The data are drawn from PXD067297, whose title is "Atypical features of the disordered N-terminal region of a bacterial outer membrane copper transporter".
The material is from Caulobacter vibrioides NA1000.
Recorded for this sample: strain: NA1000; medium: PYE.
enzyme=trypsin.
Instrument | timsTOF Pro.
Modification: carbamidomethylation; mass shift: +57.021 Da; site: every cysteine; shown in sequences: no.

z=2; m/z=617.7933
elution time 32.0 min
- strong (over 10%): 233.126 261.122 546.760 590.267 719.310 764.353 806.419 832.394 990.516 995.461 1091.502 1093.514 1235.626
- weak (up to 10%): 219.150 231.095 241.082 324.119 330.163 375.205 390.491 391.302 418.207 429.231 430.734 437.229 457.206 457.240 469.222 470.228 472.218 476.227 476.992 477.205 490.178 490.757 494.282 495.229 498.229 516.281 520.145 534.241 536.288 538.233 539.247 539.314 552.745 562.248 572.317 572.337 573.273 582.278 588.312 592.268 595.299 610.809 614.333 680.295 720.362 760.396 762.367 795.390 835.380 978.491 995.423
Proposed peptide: AAPYIENWDR
Estimated probability: 99%
Mods: none | Monoisotopic mass: 1233.5778 Da | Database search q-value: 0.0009 | Neutral mass: 1233.572 Da | Order not fixed by the main ion series: W8-R10
Fragment annotation: 476.23 y3, 498.23 y7++, 516.28 b5, 546.76 y8++, 573.27 y9-H2O++, 582.28 y9++, 590.27 y4, 719.31 y5, 832.39 y6, 995.46 y7